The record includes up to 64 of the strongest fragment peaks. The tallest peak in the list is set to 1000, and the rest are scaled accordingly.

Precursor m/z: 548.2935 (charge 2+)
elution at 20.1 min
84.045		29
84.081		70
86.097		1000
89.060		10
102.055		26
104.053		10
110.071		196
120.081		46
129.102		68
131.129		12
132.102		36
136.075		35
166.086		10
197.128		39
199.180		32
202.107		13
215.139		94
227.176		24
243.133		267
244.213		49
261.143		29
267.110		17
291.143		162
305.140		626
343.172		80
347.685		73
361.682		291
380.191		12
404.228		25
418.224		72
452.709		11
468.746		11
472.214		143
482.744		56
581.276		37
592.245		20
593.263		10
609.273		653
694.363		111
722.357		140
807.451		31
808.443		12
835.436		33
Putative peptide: RADEHILEL
Estimated probability: 0.99
Bond coverage: 6 of 8; Species: Homo sapiens; Neutral mass: 1094.572 Da; Order taken from the database: R1-D3
Peaks accounted for: 84.045 [Imm-E-H2O], 86.097 [Imm-L/I], 102.055 [Imm-E], 110.071 [Imm-H], 132.102 [y1], 199.180 [internal IL-CO], 227.176 [internal IL], 243.133 [y2-H2O], 261.143 [y2], 267.110 [internal EH], 305.140 [b5²⁺], 343.172 [b3], 361.682 [b6²⁺], 380.191 [internal EHI], 418.224 [b7²⁺], 472.214 [b4], 482.744 [b8²⁺], 581.276 [a5], 592.245 [b5-NH3], 609.273 [b5], 694.363 [a6], 722.357 [b6], 807.451 [a7], 835.436 [b7]

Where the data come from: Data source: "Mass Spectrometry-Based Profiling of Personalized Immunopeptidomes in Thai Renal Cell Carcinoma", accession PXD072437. This one is from Homo sapiens. Immunopeptidomes of renal cell carcinoma tumours from 13 patients were profiled to find tumour-specific HLA class I ligands and neoantigens. Patient exome sequencing gave personalised protein databases. Peptides were identified by database search and de novo sequencing, and each tumour's peptides were fractionated and run as a fraction series. The sample: material: kidney tumour tissue; clinical group: renal cell carcinoma; extract: HLA class I immunopeptides (W6/32 immunoprecipitation); fraction: 4. Digestion: none; peptides measured without protease treatment. The data come from Q Exactive HF.